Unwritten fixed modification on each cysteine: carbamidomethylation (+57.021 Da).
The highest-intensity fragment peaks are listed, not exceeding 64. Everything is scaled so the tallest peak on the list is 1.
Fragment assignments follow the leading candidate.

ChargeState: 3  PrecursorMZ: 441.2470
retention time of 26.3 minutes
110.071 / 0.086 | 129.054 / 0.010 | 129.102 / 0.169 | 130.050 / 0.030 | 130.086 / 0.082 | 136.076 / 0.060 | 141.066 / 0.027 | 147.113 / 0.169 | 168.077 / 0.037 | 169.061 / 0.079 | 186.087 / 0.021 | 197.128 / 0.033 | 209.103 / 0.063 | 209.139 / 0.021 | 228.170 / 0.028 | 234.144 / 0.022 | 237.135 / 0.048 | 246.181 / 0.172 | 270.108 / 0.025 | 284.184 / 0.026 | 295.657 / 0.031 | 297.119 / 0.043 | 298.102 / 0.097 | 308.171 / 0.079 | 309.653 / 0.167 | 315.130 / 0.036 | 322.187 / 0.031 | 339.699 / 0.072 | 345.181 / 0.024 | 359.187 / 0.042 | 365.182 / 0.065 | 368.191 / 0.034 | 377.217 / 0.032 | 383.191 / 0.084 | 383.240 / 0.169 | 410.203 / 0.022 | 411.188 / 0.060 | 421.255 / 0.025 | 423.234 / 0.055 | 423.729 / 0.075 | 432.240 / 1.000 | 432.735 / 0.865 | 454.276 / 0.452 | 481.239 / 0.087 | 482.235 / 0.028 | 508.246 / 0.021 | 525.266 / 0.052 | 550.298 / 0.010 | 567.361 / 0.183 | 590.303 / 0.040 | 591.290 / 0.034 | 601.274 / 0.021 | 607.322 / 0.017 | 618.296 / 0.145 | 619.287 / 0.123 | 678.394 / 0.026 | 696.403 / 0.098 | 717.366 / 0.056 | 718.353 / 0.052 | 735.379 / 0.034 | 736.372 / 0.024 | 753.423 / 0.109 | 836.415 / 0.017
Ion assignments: 147.11 y1+ +K | 246.18 y2+ +V | 383.24 y3+ +H | 454.28 y4+ +A | 567.36 y5+ +I | 284.18 y5++ | 696.40 y6+ +E | 753.42 y7+ +G | 377.22 y7++ | 129.10 y1-H2O+ | 130.09 y1-NH3+ | 228.17 y2-H2O+ | 678.39 y6-H2O+ | 339.70 y6-H2O++ | 432.24 y8-H2O++ | 432.74 y8-NH3++ | 186.09 internal-QG | 209.10 internal-AH | 209.14 internal-HV-CO | 237.14 internal-HV | 297.12 internal-QGE-H2O | 308.17 internal-AHV | 315.13 internal-QGE | 322.19 internal-IAH | 421.26 internal-IAHV | 110.07 imm H
Peptide: [Carbamyl]-QRLQGEIAHVK (confidence 90%)
Modifications: carbamylation on the N-terminus
Molecular formula: C56H96N20O17
Monoisotopic mass: 1320.7262 Da
Backbone bonds with an ion: 7 of 10
Protein match: Keratin, type II cytoskeletal 2 epidermal (KRT2, P35908)
Residues: 404-414
Organism: Homo sapiens
Residues the ladder does not order: Q1-Q4

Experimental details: Sample species: Homo sapiens. Fragmentation type: HCD.